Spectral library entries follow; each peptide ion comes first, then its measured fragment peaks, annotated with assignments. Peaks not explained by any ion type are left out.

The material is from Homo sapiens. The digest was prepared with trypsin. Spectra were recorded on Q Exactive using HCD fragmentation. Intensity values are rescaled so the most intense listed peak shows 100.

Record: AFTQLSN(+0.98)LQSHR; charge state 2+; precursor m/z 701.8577
101.071: 19 <Imm-Q>
110.072: 8 <Imm-H>
120.081: 53 <Imm-F>
158.092: 4 <y1-NH3>
175.119: 36 <y1>
191.118: 53 <a2>
201.123: 4 <internal-LS>
202.118: 3 <internal-TQ-CO>
212.103: 11 <internal-TQ-H2O>
214.154: 6 <internal-QL-CO>
219.112: 47 <b2>
221.128: 4 <internal-FT-CO>
230.113: 50 <internal-TQ>
242.150: 5 <internal-QL>
249.121: 5 <internal-FT>
302.150: 15 <b3-H2O>
312.178: 11 <y2>
320.159: 12 <b3>
325.187: 3 <internal-TQL-H2O>
343.197: 9 <internal-TQL>
359.168: 5 <internal-FTQ-H2O>
377.183: 5 <internal-FTQ>
382.184: 3 <y3-NH3>
399.210: 19 <y3>
430.208: 14 <b4-H2O>
448.222: 6 <b4>
527.268: 23 <y4>
533.272: 7 <y9-H2O 2+>
533.771: 11 <y9-NH3 2+>
561.301: 3 <b5>
583.799: 4 <y10-H2O 2+>
592.807: 5 <y10 2+>
623.330: 5 <y5-NH3>
640.352: 70 <y5>
666.344: 4 <y11 2+>
755.379: 44 <y6>
824.397: 8 <y7-H2O>
825.386: 7 <y7-NH3>
842.411: 100 <y7>
937.482: 6 <y8-H2O>
938.477: 11 <y8-NH3>
955.495: 58 <y8>
1065.541: 5 <y9-H2O>
1066.536: 11 <y9-NH3>
1083.553: 15 <y9>
1184.600: 16 <y10>
Confidence: 99%

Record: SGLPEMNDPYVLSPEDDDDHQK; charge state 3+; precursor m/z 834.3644
101.071: 21 <Imm-Q>
102.055: 9 <Imm-E>
104.053: 10 <Imm-M>
110.071: 29 <Imm-H>
129.102: 42 <y1-H2O>
130.086: 9 <y1-NH3>
136.076: 74 <Imm-Y>
145.060: 9 <b2>
147.112: 16 <y1>
240.134: 8 <b3-H2O>
258.145: 22 <b3>
275.171: 9 <y2>
327.129: 8 <internal-NDP>
358.142: 15 <internal-PEM>
360.192: 23 <internal-PYV>
412.229: 31 <y3>
472.184: 11 <internal-PEMN>
527.255: 19 <y4>
540.717: 9 <y9-H2O 2+>
541.207: 10 <y9-NH3 2+>
549.719: 50 <y9 2+>
560.310: 14 <internal-PYVLS>
587.210: 81 <internal-PEMND>
593.236: 20 <y10 2+>
642.280: 14 <y5>
687.209: 10 <internal-PEDDDD>
757.303: 12 <y6>
829.364: 10 <y14 2+>
872.346: 24 <y7>
1001.388: 18 <y8>
1098.431: 100 <y9>
1104.467: 15 <b10>
1185.465: 62 <y10>
1298.544: 33 <y11>
Confidence: 99%

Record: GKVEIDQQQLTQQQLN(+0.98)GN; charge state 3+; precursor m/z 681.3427
101.071: 41 <Imm-Q>
102.055: 16 <Imm-E>
133.061: 100 <y1>
173.055: 23 <y2-NH3>
186.123: 29 <b2>
190.082: 13 <y2>
267.181: 9 <b3-H2O>
285.192: 8 <b3>
286.138: 12 <internal-LN(+0.98)G>
287.098: 19 <y3-H2O>
288.081: 13 <y3-NH3>
305.109: 47 <y3>
357.177: 7 <internal-IDQ>
358.171: 10 <internal-TQQ>
401.166: 7 <y4-NH3>
414.236: 18 <b4>
418.193: 18 <y4>
486.227: 11 <internal-TQQQ>
499.323: 6 <a5>
500.211: 6 <internal-DQQQ>
527.320: 22 <b5>
642.350: 13 <b6>
770.405: 9 <b7>
804.405: 6 <b14-NH3 2+>
898.464: 11 <b8>
1026.521: 10 <b9>
Confidence: 99%